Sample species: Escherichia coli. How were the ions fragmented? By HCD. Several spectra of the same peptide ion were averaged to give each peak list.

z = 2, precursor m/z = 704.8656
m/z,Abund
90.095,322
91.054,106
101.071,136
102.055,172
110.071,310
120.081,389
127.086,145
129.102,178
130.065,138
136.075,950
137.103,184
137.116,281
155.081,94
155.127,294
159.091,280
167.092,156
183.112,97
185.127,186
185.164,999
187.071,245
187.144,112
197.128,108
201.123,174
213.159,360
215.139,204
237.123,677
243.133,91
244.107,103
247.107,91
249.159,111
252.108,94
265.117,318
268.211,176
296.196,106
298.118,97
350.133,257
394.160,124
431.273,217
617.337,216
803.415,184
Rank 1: IVTYEWGEYLK[Label:13C(6)15N(2)]
Certainty: 99%
Theoretical neutral mass: 1407.7166 Da | Share of listed intensity explained: 49% | Backbone bonds with an ion: 6 of 10 | Protein match: Dipeptide-binding protein (dppA, P23847) | Residues: 409-419 | Residues the ladder does not order: I1-V2, T3-E5, G7-E8
Peak assignments:
102.055 immonium E
136.075 immonium Y
137.116 y1-H2O
155.127 y1
159.091 immonium W
185.164 a2
213.159 b2
268.211 y2
296.196 b3-H2O
350.133 int. GEY
394.160 int. TYE
431.273 y3
617.337 y5
803.415 y6